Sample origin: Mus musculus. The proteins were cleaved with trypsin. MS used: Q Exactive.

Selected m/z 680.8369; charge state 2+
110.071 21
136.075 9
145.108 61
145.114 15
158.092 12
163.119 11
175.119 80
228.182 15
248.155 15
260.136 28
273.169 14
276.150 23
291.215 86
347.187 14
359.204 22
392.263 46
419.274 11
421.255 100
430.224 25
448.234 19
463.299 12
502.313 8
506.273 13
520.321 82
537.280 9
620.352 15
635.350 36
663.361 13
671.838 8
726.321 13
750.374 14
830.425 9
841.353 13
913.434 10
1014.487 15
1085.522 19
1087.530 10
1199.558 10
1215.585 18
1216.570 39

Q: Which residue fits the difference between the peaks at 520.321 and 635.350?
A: The gap amounts to 115.029; the matching residue is aspartate (D) at residue mass 115.027.

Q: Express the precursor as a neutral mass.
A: The value is 1359.659 Da, the product of (m/z − 1.00728) and 2.

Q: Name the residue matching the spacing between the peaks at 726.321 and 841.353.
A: The observed gap, 115.032, agrees with the residue mass of aspartate (D), 115.027.

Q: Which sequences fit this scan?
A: (itraq4)-MATYDDGATK(itraq4)
Confidence: 0.99
Lower-ranked matches: none close

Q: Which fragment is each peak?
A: y1 (291.215), y4 (520.321), cleaved tag (145.108), y2 (392.263), y5 (635.350), b3-H2O (430.224), b1 (276.150), b3 (448.234), y9 (1085.522), a1 (248.155), y8 (1014.487), y6 (750.374), b2 (347.187), b6 (841.353), b5 (726.321), y3 (463.299), y7 (913.434), imm(Y) (136.075), parent-H2O²⁺ (671.838), y4-H2O (502.313)

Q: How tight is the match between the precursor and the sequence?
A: From the calculated m/z, 680.8365, an error of +0.6 ppm follows.